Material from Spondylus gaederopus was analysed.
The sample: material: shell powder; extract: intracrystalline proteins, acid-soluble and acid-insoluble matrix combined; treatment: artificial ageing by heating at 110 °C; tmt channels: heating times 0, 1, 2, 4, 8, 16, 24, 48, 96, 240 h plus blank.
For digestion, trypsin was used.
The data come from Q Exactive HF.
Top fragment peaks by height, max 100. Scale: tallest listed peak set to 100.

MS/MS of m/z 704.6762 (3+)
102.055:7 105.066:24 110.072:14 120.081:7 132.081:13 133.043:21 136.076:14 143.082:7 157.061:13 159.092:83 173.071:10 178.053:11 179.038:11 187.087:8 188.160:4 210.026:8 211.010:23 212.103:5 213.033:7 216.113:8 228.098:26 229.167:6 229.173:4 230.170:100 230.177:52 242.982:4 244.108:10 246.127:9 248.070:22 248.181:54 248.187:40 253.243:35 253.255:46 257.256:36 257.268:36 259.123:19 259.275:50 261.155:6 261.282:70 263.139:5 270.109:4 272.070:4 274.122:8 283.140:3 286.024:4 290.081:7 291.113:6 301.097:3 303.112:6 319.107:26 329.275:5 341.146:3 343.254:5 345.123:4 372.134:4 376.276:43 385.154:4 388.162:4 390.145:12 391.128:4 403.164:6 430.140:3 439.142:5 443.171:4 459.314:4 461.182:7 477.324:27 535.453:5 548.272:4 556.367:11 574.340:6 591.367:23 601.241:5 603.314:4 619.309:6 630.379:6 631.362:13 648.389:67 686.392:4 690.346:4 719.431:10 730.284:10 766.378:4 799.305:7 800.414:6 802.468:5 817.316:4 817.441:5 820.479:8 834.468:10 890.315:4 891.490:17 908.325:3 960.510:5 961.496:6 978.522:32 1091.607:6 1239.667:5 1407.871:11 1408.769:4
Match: SC[+57.0215]AAAGTEC[+57.0215]LISGWGNTK[+229.1629]
Estimated confidence: almost certain
Modifications: carbamidomethylation on C2, carbamidomethylation on C9 and a TMT 6/10/11-plex tag on K18
Monoisotopic mass: 2110.9979 Da
Mass error: +4.2 ppm
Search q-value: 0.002
Source protein: Trypsin (P00761)
Position in protein: 116-133
Measured neutral mass: 2111.007 Da
Order taken from the database: S1-C2, G6-C9
Fragment ions: 376.276 y1 | 477.324 y2 | 591.367 y3 | 648.389 y4 | 834.468 y5 | 891.490 y6 | 978.522 y7 | 1091.607 y8 | 248.070 b2 | 319.107 b3 | 390.145 b4 | 461.182 b5 | 908.325 b9 | 459.314 y2-H2O | 574.340 y3-NH3 | 630.379 y4-H2O | 631.362 y4-NH3 | 817.441 y5-NH3 | 960.510 y7-H2O | 961.496 y7-NH3 | 301.097 b3-H2O | 372.134 b4-H2O | 443.171 b5-H2O | 601.241 b7-H2O | 730.284 b8-H2O | 890.315 b9-H2O | 291.113 a3 | 303.112 internal C[+57.0215]AA | 385.154 internal EC[+57.0215]L-H2O | 388.162 internal SGWG | 391.128 internal TEC[+57.0215] | 403.164 internal EC[+57.0215]L | 102.055 Imm-E | 133.043 Imm-C(cam) | 159.092 Imm-W | 230.170 cleaved tag